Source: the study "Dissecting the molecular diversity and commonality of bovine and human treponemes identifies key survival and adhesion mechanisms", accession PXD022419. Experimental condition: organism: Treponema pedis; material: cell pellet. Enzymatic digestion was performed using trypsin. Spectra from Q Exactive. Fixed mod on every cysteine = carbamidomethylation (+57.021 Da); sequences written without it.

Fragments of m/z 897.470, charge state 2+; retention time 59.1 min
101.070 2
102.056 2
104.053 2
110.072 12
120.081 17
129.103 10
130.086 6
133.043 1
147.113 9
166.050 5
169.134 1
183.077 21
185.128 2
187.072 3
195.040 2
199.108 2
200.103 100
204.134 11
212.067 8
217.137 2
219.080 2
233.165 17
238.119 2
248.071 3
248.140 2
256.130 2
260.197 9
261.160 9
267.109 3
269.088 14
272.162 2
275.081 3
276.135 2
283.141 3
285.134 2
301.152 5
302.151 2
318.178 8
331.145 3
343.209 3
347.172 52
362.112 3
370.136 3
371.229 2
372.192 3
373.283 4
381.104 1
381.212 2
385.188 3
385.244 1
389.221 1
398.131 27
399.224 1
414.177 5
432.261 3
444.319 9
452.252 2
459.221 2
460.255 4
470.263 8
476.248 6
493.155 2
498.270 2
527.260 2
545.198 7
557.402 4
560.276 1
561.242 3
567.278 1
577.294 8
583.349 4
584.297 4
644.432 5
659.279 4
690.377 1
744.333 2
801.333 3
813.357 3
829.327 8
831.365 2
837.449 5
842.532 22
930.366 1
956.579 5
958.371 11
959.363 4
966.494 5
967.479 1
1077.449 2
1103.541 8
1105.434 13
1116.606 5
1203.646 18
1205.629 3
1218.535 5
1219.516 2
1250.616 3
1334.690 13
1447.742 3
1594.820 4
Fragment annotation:
| m/z | ion |
|---|---|
| 147.113 | y1 |
| 260.197 | y2 |
| 373.283 | y3 |
| 444.319 | y4 |
| 557.402 | y5 |
| 644.432 | y6 |
| 842.532 | y8 |
| 956.579 | y9 |
| 1116.606 | y10 |
| 1203.646 | y11 |
| 1334.690 | y12 |
| 1594.820 | y14 |
| 200.103 | b2 |
| 347.172 | b3 |
| 460.255 | b4 |
| 129.103 | y1-H2O |
| 130.086 | y1-NH3 |
| 183.077 | b2-NH3 |
| 1219.516 | b11-H2O |
| 432.261 | a4 |
| 185.128 | internal LA |
| 199.108 | internal PT |
| 219.080 | internal MS |
| 233.165 | internal FI-CO |
| 248.071 | internal SC |
| 248.140 | internal QF-CO |
| 261.160 | internal FI |
| 272.162 | internal SLA |
| 275.081 | internal CN |
| 276.135 | internal QF |
| 362.112 | internal SCN |
| 385.244 | internal SLAI |
| 389.221 | internal QFI |
| 399.224 | internal PTSL |
| 470.263 | internal PTSLA |
| 493.155 | internal MSCN |
| 583.349 | internal PTSLAI |
| 101.070 | Imm-Q |
| 104.053 | Imm-M |
| 120.081 | Imm-F |
| 133.043 | Imm-C(cam) |
Rank 1: AQFIMSCNPTSLAILK
Confidence: 99%
Theoretical neutral mass: 1792.9216 Da
Protein: Glycine dehydrogenase subunit 1 (gcvP1, S5ZVJ8)
Protein positions: 225-240
Order not shown by the fragments: A1-Q2, P9-T10